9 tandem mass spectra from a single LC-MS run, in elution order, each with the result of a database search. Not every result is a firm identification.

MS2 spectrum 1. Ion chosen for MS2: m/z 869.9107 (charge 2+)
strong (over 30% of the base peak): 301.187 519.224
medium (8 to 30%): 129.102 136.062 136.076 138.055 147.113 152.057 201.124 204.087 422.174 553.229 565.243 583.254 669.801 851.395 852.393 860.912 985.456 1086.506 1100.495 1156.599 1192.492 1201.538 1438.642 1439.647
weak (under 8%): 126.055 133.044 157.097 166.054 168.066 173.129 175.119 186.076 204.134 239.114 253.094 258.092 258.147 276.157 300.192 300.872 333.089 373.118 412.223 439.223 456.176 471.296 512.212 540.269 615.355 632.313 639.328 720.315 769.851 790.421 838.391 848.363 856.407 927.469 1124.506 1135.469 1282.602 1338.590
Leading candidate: TAN[Deamidated]HSAPSLEN[Deamidated]SVQPGK
Confidence in the match: 0.65
Neutral mass: 1737.807 Da
Peaks accounted for: y(1) (147.11) | y(2) (204.13) | y(3) (301.19) | y(6) (615.36) | y(11) (1156.60) | b(5) (512.21) | b(6) (583.25) | b(11) (1124.51) | b(14) (1438.64) | y(1)-H2O (129.10) | y(4)-NH3 (412.22) | b(6)-H2O (565.24) | precursor-H2O++ (860.91) | b(14) iso1 (1439.65)

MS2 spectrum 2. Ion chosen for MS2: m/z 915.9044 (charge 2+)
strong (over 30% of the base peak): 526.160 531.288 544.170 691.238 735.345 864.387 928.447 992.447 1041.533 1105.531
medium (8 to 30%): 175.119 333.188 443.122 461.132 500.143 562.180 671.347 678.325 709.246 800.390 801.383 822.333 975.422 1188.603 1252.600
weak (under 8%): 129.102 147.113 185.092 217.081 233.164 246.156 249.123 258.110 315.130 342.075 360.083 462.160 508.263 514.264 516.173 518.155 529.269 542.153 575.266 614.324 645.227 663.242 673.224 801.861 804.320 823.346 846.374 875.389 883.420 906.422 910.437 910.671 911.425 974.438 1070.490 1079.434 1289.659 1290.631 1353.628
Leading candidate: C[+58.0055]TNTTFLQEGM[+15.9949]PTSAR
Confidence in the match: 0.90
Neutral mass: 1829.794 Da
Peaks accounted for: y(1) (175.12) | y(2) (246.16) | y(3) (333.19) | y(5) (531.29) | y(6) (678.33) | y(7) (735.35) | y(8) (864.39) | y(9) (992.45) | y(10) (1105.53) | y(11) (1252.60) | y(5)-NH3 (514.26) | y(6)-CH4SO (614.32) | y(7)-CH4SO (671.35) | y(8)-CH4SO (800.39) | y(8)-H2O (846.37) | y(9)-CH4SO (928.45) | y(9)-H2O (974.44) | y(9)-NH3 (975.42) | y(10)-CH4SO (1041.53) | y(11)-CH4SO (1188.60) | b(3)-NH3 (360.08) | b(4)-NH3 (461.13) | b(5)-NH3 (562.18) | b(6)-NH3 (709.25) | b(7)-NH3 (822.33) | b(9)-NH3 (1079.43) | TF internal (249.12) | QE internal (258.11) | QEG internal (315.13)

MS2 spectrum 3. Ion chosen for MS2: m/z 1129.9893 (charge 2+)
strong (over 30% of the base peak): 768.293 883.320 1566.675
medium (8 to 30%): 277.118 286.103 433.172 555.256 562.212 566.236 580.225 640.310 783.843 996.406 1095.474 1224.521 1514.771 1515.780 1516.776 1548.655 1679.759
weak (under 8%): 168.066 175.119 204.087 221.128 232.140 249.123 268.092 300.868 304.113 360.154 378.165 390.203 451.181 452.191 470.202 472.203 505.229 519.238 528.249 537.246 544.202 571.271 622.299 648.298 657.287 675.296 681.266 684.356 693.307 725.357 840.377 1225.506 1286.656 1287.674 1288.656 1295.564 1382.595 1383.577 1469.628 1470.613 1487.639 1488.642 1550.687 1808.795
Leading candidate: N[+0.9840]STFELPSSAEVLN[+0.9840]SNSSC[+58.0055]GR
Confidence in the match: 0.90
Neutral mass: 2257.964 Da
Peaks accounted for: y(1) (175.12) | y(2) (232.14) | y(6) (681.27) | y(7) (768.29) | y(8) (883.32) | y(9) (996.41) | y(10) (1095.47) | y(11) (1224.52) | y(12) (1295.56) | y(13) (1382.60) | y(14) (1469.63) | y(15) (1566.68) | y(15)++ (783.84) | y(16) (1679.76) | y(16)++ (840.38) | y(17) (1808.80) | b(3) (304.11) | b(4) (451.18) | b(5) (580.23) | b(6) (693.31) | y(15)-H2O (1548.66) | b(3)-H2O (286.10) | b(4)-H2O (433.17) | b(5)-H2O (562.21) | b(6)-H2O (675.30) | TF-CO internal (221.13) | TF internal (249.12) | FE internal (277.12) | TFE-H2O internal (360.15) | TFE internal (378.17) | FEL internal (390.20) | PSSAE internal (472.20) | PSSAEV internal (571.27)

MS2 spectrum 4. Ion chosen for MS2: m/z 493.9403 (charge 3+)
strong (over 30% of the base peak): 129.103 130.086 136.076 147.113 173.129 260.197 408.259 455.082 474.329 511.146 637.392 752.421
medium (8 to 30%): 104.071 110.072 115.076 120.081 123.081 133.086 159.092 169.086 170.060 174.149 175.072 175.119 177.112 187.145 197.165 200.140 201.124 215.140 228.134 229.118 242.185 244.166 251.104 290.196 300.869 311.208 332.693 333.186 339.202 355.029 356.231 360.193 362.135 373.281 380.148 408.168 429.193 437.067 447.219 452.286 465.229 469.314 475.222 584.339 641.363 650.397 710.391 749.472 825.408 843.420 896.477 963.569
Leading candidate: KLNLDGSN[Deamidated]YTLLK
Confidence in the match: 0.99
Mods: deamidation on N8
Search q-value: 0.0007
Neutral mass: 1478.799 Da
Order not shown by the fragments: K1-L2
Peaks accounted for: y(1) (147.11) | y(2) (260.20) | y(3) (373.28) | y(3)++ (187.15) | y(4) (474.33) | y(5) (637.39) | y(6) (752.42) | y(8) (896.48) | b(2) (242.19) | b(3) (356.23) | b(4) (469.31) | b(5) (584.34) | b(6) (641.36) | b(8) (843.42) | y(1)-H2O (129.10) | y(1)-NH3 (130.09) | b(3)-NH3 (339.20) | b(4)-NH3 (452.29) | b(7)-H2O (710.39) | b(8)-H2O (825.41) | LN-CO internal (200.14) | LD-CO internal (201.12) | TL internal (215.14) | LN internal (228.13) | LD internal (229.12) | N[Deamidated]YT-H2O internal (362.14) | N[Deamidated]YT internal (380.15) | Y immonium (136.08)

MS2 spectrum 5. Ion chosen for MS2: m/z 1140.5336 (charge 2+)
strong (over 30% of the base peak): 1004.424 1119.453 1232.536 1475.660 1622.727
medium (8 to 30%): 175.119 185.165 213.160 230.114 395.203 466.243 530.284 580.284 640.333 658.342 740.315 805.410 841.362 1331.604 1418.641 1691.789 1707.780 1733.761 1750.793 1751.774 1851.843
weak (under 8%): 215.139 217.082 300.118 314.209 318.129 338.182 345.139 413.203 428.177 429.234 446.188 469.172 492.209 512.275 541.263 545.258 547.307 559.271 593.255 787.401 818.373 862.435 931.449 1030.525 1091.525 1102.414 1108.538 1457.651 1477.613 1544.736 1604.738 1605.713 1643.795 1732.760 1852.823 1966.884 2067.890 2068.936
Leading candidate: VLTDTQFGSVINYTC[+58.0055]NAGYR
Confidence in the match: 0.90
Neutral mass: 2279.053 Da
Peaks accounted for: y(1) (175.12) | y(2) (338.18) | y(3) (395.20) | y(4) (466.24) | y(5) (580.28) | y(9) (1119.45) | y(10) (1232.54) | y(11) (1331.60) | y(12) (1418.64) | y(13) (1475.66) | y(14) (1622.73) | y(15) (1750.79) | y(16) (1851.84) | y(17) (1966.88) | y(18) (2067.89) | b(2) (213.16) | b(3) (314.21) | b(4) (429.23) | b(5) (530.28) | b(6) (658.34) | b(7) (805.41) | b(8) (862.44) | y(9)-NH3 (1102.41) | y(13)-H2O (1457.65) | y(14)-NH3 (1605.71) | y(15)-H2O (1732.76) | y(15)-NH3 (1733.76) | b(5)-H2O (512.28) | b(6)-H2O (640.33) | b(7)-H2O (787.40) | b(9)-H2O (931.45) | b(10)-H2O (1030.53) | a(2) (185.17) | LT internal (215.14) | TD internal (217.08) | TQ internal (230.11) | TDT-H2O internal (300.12) | TDT internal (318.13) | DTQ internal (345.14) | TDTQ internal (446.19) | DTQF internal (492.21)

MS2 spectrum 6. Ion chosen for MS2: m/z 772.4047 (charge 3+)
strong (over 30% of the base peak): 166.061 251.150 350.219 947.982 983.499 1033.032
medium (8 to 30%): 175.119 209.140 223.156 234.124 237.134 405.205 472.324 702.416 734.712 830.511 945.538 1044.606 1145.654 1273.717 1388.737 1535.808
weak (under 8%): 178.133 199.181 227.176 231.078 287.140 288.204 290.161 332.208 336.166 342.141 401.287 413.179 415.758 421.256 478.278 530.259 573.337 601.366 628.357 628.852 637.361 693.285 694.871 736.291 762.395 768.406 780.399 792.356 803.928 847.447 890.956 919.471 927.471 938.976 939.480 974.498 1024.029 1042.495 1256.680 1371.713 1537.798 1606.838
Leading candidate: IHVAGGSSAFN[Deamidated]QTVN[Deamidated]KTEAIIR
Confidence in the match: 0.99
Mods: deamidation on N11 and deamidation on N15
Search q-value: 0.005
Neutral mass: 2314.192 Da
Order not shown by the fragments: none
Peaks accounted for: y(1) (175.12) | y(2) (288.20) | y(3) (401.29) | y(4) (472.32) | y(5) (601.37) | y(6) (702.42) | y(7) (830.51) | y(7)++ (415.76) | y(8) (945.54) | y(9) (1044.61) | y(10) (1145.65) | y(10)++ (573.34) | y(11) (1273.72) | y(11)++ (637.36) | y(12) (1388.74) | y(12)++ (694.87) | y(13) (1535.81) | y(13)++ (768.41) | y(14) (1606.84) | y(14)++ (803.93) | y(15)++ (847.45) | y(16)++ (890.96) | y(17)++ (919.47) | y(18)++ (947.98) | y(19)++ (983.50) | y(20)++ (1033.03) | y(21)+++ (734.71) | b(2) (251.15) | b(3) (350.22) | b(4) (421.26) | b(5) (478.28) | b(9) (780.40) | b(10) (927.47) | b(11) (1042.50) | y(11)-NH3 (1256.68) | y(11)-H2O++ (628.36) | y(11)-NH3++ (628.85) | y(12)-NH3 (1371.71) | y(18)-H2O++ (938.98) | y(19)-H2O++ (974.50) | y(20)-H2O++ (1024.03) | b(3)-H2O (332.21) | b(9)-H2O (762.40) | a(2) (223.16) | II-CO internal (199.18) | HV-CO internal (209.14) | II internal (227.18) | HV internal (237.13) | y(18)-H2O++ iso1 (939.48)

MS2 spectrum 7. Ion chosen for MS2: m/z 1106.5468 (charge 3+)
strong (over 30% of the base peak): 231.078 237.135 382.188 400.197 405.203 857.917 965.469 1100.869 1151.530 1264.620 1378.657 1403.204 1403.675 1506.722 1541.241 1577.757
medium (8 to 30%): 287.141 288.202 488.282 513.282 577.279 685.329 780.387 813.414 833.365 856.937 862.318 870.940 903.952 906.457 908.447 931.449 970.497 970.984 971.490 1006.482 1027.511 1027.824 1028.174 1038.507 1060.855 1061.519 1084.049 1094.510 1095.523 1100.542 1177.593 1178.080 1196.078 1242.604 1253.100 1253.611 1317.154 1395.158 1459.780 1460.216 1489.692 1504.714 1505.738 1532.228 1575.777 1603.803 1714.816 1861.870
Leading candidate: HVYLGDKNSLN[Deamidated]LTFHAQNLGEGGAYEAELR
Confidence in the match: 0.85
Lower-ranked matches: HVYLGDKN[Deamidated]SLNLTFHAQNLGEGGAYEAELR [0.10]
Mods: deamidation on N11
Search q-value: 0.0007
Neutral mass: 3316.619 Da
Order not shown by the fragments: G5-D6, S9-N11, L12-T13, G23-A24, Y25-E26, A27-E28, L29-R30
Peaks accounted for (best match): y(2) (288.20) | y(4) (488.28) | y(6) (780.39) | y(8) (908.45) | y(9) (965.47) | y(10) (1094.51) | y(11) (1151.53) | y(12) (1264.62) | y(13) (1378.66) | y(14) (1506.72) | y(15) (1577.76) | y(16) (1714.82) | y(16)++ (857.92) | y(17) (1861.87) | y(17)++ (931.45) | y(19)++ (1038.51) | y(22)++ (1196.08) | y(23)++ (1253.10) | y(24)++ (1317.15) | y(28)++ (1541.24) | y(29)+++ (1060.86) | b(2) (237.14) | b(3) (400.20) | b(4) (513.28) | b(6) (685.33) | b(7) (813.41) | b(11) (1242.60) | b(14) (1603.80) | b(15)++ (870.94) | b(16)++ (906.46) | b(17)++ (970.50) | b(18)++ (1027.51) | b(19)++ (1084.05) | y(14)-NH3 (1489.69) | y(28)-H2O++ (1532.23) | b(3)-H2O (382.19) | precursor-H2O+++ (1100.54) | precursor-NH3+++ (1100.87) | y(10) iso1 (1095.52) | y(23)++ iso1 (1253.61)

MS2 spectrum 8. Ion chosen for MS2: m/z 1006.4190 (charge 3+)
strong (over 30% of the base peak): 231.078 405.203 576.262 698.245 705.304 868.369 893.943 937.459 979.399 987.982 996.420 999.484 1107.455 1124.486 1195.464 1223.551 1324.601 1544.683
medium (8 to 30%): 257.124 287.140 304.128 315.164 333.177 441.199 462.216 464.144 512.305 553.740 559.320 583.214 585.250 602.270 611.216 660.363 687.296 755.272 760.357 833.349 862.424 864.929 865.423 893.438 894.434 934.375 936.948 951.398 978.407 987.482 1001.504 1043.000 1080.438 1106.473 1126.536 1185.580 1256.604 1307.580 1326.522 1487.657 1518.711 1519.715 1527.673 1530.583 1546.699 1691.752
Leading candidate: N[Deamidated]SM[Oxidation]NFSGPVEDMFGYTVQQYENEEGK
Confidence in the match: 0.50
Lower-ranked matches: NSM[Oxidation]N[Deamidated]FSGPVEDMFGYTVQQYENEEGK [0.45]
Neutral mass: 3016.235 Da
Peaks accounted for (best match): y(3) (333.18) | y(4) (462.22) | y(5) (576.26) | y(6) (705.30) | y(7) (868.37) | y(8) (996.42) | y(9) (1124.49) | y(10) (1223.55) | y(11) (1324.60) | y(12) (1487.66) | y(13) (1544.68) | y(14) (1691.75) | b(4) (464.14) | b(5) (611.22) | b(6) (698.25) | b(7) (755.27) | b(9) (951.40) | b(10) (1080.44) | b(11) (1195.46) | b(14) (1530.58) | y(3)-H2O (315.16) | y(6)-H2O (687.30) | y(8)-H2O (978.41) | y(8)-NH3 (979.40) | y(9)-H2O (1106.47) | y(9)-NH3 (1107.46) | y(9)-H2O++ (553.74) | y(11)-NH3 (1307.58) | y(13)-NH3 (1527.67) | b(9)-NH3 (934.38) | QQ internal (257.12) | PVED internal (441.20)

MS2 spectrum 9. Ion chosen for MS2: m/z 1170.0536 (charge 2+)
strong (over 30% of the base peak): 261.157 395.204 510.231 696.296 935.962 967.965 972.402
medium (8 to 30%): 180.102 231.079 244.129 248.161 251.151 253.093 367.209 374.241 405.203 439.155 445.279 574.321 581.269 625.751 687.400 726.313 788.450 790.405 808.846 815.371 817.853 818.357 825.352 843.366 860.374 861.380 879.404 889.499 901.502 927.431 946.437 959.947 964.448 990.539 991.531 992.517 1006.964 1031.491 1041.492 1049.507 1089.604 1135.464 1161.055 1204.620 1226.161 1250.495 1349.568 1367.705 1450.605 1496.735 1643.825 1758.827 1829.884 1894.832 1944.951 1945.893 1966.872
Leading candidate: TGVHDADFEYN[Deamidated]VTTTLEAINK
Confidence in the match: 0.99
Mods: deamidation on N11
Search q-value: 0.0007
Neutral mass: 2338.093 Da
Order not shown by the fragments: T1-V3, N20-K21
Peaks accounted for: y(2) (261.16) | y(3) (374.24) | y(4) (445.28) | y(5) (574.32) | y(6) (687.40) | y(7) (788.45) | y(8) (889.50) | y(9) (990.54) | y(10) (1089.60) | y(11) (1204.62) | y(12) (1367.71) | y(13) (1496.74) | y(14) (1643.83) | y(15) (1758.83) | y(16) (1829.88) | y(18)++ (1041.49) | b(4) (395.20) | b(5) (510.23) | b(6) (581.27) | b(7) (696.30) | b(8) (843.37) | b(9) (972.40) | b(10) (1135.46) | b(11) (1250.50) | b(11)++ (625.75) | b(12) (1349.57) | b(13) (1450.61) | b(17) (1894.83) | y(2)-NH3 (244.13) | y(17)-NH3++ (964.45) | b(8)-H2O (825.35) | b(15)-H2O++ (817.85) | b(15)-NH3++ (818.36) | a(4) (367.21) | a(8) (815.37) | precursor-H2O++ (1161.06) | HD internal (253.09) | HDAD internal (439.16)

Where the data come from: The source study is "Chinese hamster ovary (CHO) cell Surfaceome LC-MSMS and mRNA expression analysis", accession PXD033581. The specimen is from Cricetulus griseus. The sample: strain: CHO cells; material: cells; extract: cell surface capture N-glycopeptides (biotin hydrazide, streptavidin, PNGaseF release). The enzyme used for digestion was trypsin. MS used: Q Exactive HF-X.